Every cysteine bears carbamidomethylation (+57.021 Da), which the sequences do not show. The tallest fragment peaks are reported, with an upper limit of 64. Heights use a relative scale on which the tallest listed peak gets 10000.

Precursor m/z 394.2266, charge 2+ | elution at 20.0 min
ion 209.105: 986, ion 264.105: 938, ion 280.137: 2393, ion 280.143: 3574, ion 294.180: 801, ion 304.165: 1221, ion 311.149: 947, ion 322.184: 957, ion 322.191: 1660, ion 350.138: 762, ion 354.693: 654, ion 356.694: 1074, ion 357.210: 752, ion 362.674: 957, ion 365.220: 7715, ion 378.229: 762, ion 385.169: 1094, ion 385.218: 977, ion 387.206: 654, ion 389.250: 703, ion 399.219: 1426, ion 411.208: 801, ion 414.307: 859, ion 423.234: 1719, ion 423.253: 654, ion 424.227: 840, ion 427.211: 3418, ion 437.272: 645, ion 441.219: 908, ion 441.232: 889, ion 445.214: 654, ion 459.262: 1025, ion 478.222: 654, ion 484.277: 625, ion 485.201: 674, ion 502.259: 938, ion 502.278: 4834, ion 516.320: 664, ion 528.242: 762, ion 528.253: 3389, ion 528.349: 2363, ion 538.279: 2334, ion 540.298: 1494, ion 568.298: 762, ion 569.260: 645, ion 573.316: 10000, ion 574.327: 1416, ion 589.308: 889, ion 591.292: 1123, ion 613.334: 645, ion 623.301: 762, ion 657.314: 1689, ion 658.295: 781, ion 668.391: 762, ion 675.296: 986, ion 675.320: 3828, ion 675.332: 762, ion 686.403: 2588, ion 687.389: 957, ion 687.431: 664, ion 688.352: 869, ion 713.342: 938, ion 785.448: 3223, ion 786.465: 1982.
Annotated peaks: 294.180 is y2 +FK, 365.220 is y3 +A, 502.278 is y4 +H, 573.316 is y5 +A, 686.403 is y6 +L, 423.234 is b4, 385.218 is precursor-H2O++, 280.143 is internal-AHA, 427.211 is internal-AHAF
Hits: {"TLAHAFK": "very likely, 95%"}
Modifications: none | Formula: C37H58N10O9 | Theoretical neutral mass: 786.4388 Da | Precursor error: -0.2 ppm | Intensity explained: 36% | Bond coverage: 5 of 6 | Measured neutral mass: 786.439 Da

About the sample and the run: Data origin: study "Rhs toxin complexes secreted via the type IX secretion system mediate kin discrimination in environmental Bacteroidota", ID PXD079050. Species of origin: Chryseobacterium nematophagum. Proteins were subjected to digestion with trypsin. Tandem mass spectra were obtained on timsTOF HT.